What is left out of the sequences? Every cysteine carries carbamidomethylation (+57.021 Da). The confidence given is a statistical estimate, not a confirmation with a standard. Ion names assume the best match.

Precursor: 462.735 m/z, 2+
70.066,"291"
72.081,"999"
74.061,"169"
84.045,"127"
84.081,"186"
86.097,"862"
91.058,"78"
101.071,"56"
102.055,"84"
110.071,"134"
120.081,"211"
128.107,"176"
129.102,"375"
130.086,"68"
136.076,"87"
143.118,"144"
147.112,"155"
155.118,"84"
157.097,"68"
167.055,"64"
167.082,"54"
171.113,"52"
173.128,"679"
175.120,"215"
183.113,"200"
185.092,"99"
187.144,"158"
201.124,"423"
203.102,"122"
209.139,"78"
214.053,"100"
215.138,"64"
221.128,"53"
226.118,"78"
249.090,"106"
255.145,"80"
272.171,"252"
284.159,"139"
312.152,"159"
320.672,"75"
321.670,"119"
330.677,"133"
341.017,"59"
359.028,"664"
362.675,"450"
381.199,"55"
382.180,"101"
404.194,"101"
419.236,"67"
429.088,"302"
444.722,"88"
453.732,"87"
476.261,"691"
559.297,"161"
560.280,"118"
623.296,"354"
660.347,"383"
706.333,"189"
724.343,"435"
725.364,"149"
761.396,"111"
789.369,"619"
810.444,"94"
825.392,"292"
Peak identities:
y1+	175.12
y2+	272.17
y3+	419.24
y4+	476.26
y5+	623.30
y5++	312.15
y6+	724.34
y6++	362.68
y7+	825.39
b2+	201.12
y2-NH3+	255.15
y5-CH4SO+	559.30
y6-CH4SO+	660.35
y6-H2O+	706.33
y6-CH4SO++	330.68
y7-CH4SO+	761.40
y7-H2O++	404.19
b2-H2O+	183.11
b3-H2O+	284.16
a2+	173.13
prec-H2O++	453.73
TT-H2O internal	185.09
TT internal	203.10
TM[+15.9949] internal	249.09
immonium P	70.07
immonium V	72.08
immonium T	74.06
immonium F	120.08
Potential peptides:
- VTTM[+15.9949]GFPR (confidence 99%)
Mods: oxidation on M4 | Formula: C40H65N11O12S | Monoisotopic mass: 923.4535 Da | Cleavages seen: 7 of 7 | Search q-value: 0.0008

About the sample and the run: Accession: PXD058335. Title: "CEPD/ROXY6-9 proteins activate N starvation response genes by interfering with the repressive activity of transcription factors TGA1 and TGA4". The sample is from Arabidopsis thaliana. Sample conditions: strain: Col-0; material: root; treatment: biotin 150 µM, 1 h; extract: streptavidin pull-down of biotinylated proteins. The peptides result from digestion with trypsin. The experiment used Q Exactive HF as its mass spectrometer. Multiply charged fragments may be listed at their singly charged m/z, since the data were charge-deconvoluted.